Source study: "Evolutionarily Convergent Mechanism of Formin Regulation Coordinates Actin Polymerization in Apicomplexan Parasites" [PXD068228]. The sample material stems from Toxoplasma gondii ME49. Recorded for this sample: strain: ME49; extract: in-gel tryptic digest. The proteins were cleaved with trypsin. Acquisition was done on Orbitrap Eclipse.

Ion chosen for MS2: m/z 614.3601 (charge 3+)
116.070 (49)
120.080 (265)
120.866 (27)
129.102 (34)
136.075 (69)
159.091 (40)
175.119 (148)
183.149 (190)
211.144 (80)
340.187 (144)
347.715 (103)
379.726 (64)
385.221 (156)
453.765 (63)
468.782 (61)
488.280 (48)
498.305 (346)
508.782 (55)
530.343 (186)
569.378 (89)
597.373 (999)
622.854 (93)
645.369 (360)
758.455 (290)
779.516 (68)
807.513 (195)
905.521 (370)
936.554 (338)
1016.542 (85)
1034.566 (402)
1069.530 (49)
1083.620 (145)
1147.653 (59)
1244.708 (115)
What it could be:
#1 RIDLVPIEFLDNLKR - firm
PTMs: none
Mass error: +0.8 ppm
Share of listed intensity explained: 93%
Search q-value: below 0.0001
From protein: FACT complex subunit (FACT140, A0A125YHC4)
Organism: Toxoplasma gondii
Measured neutral mass: 1840.058 Da
Matched peaks: 175.119 (y1 +R) | 530.343 (y4 +NLK) | 645.369 (y5 +D) | 758.455 (y6 +L) | 379.726 (y6^2+) | 905.521 (y7 +F) | 1034.566 (y8 +E) | 1147.653 (y9 +I) | 1244.708 (y10 +P) | 622.854 (y10^2+) | 385.221 (b3 +RID) | 498.305 (b4 +L) | 597.373 (b5 +V) | 347.715 (b6^2+ +P) | 807.513 (b7 +I) | 936.554 (b8 +E) | 468.782 (b8^2+) | 1083.620 (b9 +F) | 1016.542 (y8-H2O) | 508.782 (y8-H2O^2+) | 569.378 (a5) | 779.516 (a7) | 183.149 (internal PI-CO) | 211.144 (internal PI) | 340.187 (internal PIE) | 120.080 (imm F)